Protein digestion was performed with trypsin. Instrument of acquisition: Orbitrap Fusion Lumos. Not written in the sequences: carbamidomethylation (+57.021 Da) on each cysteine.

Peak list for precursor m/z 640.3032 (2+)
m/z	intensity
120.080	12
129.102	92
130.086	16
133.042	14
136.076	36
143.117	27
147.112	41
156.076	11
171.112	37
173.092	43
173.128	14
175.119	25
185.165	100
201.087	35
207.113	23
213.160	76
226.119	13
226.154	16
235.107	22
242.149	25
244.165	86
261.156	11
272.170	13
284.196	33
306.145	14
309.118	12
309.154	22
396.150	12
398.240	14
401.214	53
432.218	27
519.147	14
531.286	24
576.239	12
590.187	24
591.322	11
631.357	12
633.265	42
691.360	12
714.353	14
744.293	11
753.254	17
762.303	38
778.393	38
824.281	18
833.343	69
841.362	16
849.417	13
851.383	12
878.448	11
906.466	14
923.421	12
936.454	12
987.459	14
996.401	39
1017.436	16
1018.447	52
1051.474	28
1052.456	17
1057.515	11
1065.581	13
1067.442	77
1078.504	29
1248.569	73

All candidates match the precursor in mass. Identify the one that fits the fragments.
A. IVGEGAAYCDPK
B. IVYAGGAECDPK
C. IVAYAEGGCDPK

It is C, IVAYAEGGCDPK. The b and y ion matches total 4 for A, 5 for B and 10 for C.

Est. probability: 99%
Peak identities:
* 185.165 = a2
* 129.102 = y1-H2O
* 244.165 = y2
* 1067.442 = y10
* 213.160 = b2
* 833.343 = y8
* 173.092 = internal AE-CO
* 633.265 = y6
* 147.112 = y1
* 996.401 = y9
* 762.303 = y7
* 171.112 = internal VA
* 136.076 = imm Y
* 201.087 = internal AE
* 284.196 = b3
* 143.117 = internal VA-CO
* 207.113 = internal AY-CO
* 235.107 = internal AY
* 226.154 = y2-H2O
* 130.086 = y1-NH3
* 306.145 = internal AYA
* 133.042 = imm C(cam)
* 576.239 = y5
* 744.293 = y7-H2O